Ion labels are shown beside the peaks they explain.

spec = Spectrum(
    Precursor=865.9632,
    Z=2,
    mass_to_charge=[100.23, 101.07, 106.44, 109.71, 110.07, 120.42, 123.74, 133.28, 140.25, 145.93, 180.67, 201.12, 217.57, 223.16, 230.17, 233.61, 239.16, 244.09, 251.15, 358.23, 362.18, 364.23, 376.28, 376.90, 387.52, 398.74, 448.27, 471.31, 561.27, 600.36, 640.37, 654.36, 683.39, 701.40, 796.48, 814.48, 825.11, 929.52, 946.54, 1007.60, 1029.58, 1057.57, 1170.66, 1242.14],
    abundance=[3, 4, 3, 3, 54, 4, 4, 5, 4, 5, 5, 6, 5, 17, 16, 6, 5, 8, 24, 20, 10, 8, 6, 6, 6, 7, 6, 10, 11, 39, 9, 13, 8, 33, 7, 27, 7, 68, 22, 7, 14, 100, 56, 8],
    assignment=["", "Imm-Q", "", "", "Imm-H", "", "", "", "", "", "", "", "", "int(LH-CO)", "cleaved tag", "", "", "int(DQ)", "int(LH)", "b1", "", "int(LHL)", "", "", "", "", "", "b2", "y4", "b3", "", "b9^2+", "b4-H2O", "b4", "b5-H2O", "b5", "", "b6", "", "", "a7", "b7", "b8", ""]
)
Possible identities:
* [TMT6plex]-QLETIDQLHLEY, 99%
Modified residues: a TMT 6/10/11-plex tag on the N-terminus; Monoisotopic mass: 1729.9090 Da; Precursor mass error: +1.7 ppm; Explained intensity: 78%; Bonds covered: 9 of 11; Protein match: Actinin alpha 4 (ACTN4, A0A8C0N6D7); Observed mass: 1729.912 Da; Specificity: one end was not made by the enzyme; Order not shown by the fragments: L10-Y12

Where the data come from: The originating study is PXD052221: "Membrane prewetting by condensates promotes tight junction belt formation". Species sampled: Canis lupus familiaris. The sample: strain: MDCK-II. Peptides were produced with trypsin as the protease. Acquisition was done on Orbitrap Fusion Lumos.